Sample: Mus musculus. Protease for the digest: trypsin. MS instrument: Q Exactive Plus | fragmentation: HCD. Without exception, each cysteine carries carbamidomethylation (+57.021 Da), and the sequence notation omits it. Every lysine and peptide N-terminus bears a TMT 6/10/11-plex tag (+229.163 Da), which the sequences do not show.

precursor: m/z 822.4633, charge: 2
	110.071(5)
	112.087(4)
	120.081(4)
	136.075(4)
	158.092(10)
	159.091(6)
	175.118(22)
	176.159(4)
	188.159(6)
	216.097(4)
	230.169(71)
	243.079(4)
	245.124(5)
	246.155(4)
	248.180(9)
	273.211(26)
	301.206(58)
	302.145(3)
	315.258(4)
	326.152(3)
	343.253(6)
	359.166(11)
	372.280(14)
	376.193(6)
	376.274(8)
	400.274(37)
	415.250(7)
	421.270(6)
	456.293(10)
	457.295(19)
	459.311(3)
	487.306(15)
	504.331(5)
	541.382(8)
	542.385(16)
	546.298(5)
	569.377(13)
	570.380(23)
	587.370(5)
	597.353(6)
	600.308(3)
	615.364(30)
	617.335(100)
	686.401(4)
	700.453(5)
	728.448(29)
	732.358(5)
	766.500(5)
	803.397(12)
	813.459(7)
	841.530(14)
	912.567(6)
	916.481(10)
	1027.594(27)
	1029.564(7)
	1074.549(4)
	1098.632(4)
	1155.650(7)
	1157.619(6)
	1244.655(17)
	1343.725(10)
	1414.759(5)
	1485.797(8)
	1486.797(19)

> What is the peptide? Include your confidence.
AVSQLIADAGIGGSR - 99%

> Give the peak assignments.
175.12 = y1+, 376.19 = y4+, 546.30 = y6+, 617.34 = y7+, 732.36 = y8+, 803.40 = y9+, 916.48 = y10+, 1029.56 = y11+, 1157.62 = y12+, 1244.66 = y13+, 1343.73 = y14+, 301.21 = b1+, 400.27 = b2+, 487.31 = b3+, 615.36 = b4+, 728.45 = b5+, 841.53 = b6+, 912.57 = b7+, 1027.59 = b8+, 1098.63 = b9+, 1155.65 = b10+, 158.09 = y1-NH3+, 245.12 = y2-NH3+, 302.15 = y3-NH3+, 359.17 = y4-NH3+, 600.31 = y7-NH3+, 597.35 = b4-H2O+, 273.21 = a1+, 372.28 = a2+, 459.31 = a3+, 587.37 = a4+, 700.45 = a5+, 813.46 = p-H2O++, 216.10 = internal SQ, 112.09 = R-NH3 immonium, 230.17 = tag ion

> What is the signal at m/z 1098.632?
The peak at m/z 1098.632 is b9+: the first 9 residues (AVSQLIADA), charge 1+.

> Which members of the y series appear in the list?
y1, y4, y6, y7, y8, y9, y10, y11, y12, y13 and y14.

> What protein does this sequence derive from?
Dedicator of cytokinesis protein 10 (Dock10, Q8BZN6), residues 1613 to 1627.